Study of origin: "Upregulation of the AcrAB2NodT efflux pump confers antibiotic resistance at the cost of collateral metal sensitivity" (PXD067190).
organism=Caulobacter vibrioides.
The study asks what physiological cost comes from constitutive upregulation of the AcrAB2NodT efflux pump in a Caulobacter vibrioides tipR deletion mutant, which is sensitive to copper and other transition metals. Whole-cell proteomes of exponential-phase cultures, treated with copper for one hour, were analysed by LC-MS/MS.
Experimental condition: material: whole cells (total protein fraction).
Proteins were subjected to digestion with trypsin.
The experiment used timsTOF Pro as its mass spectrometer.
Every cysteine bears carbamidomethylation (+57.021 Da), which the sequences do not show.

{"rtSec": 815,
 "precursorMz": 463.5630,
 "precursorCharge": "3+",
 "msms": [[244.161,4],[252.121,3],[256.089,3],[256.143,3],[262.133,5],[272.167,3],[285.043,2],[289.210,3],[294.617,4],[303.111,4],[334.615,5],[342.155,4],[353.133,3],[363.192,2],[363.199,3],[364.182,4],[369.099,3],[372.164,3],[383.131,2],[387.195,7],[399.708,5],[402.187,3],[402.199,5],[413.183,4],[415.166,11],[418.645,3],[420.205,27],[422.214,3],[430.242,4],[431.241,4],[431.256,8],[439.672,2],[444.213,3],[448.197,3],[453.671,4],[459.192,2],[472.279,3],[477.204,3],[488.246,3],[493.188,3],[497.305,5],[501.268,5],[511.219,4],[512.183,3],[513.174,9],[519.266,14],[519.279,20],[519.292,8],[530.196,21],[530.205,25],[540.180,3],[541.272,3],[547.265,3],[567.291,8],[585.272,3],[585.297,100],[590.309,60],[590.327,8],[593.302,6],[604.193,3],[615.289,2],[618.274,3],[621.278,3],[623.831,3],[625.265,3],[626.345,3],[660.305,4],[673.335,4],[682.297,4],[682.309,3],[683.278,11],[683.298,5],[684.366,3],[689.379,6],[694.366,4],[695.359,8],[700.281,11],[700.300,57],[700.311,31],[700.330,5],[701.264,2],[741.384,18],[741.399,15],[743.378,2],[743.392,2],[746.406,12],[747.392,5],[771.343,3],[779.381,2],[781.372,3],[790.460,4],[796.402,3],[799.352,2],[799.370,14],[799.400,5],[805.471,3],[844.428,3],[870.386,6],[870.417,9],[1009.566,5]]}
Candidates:
- NHYDIGVAVGTDK: 0.99
Molecular formula: C60H93N17O21 | Calculated monoisotopic mass: 1387.6732 Da | Matched intensity: 38% | Bonds covered: 9 of 12 | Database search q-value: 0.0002 | Measured neutral mass: 1387.667 Da
Fragment ions:
ion	m/z
y2+	262.133
y3+	363.192
y4-H2O+	402.199
b3+	415.166
y4+	420.205
y9++	430.242
y5-H2O+	501.268
b4-H2O+	512.183
b4-NH3+	513.174
y5+	519.279
b4+	530.196
y6+	590.309
b5-H2O+	625.265
b6-H2O+	682.297
b6-NH3+	683.278
y7+	689.379
b6+	700.300
y8+	746.406
b7-H2O+	781.372
b7+	799.370
b8+	870.417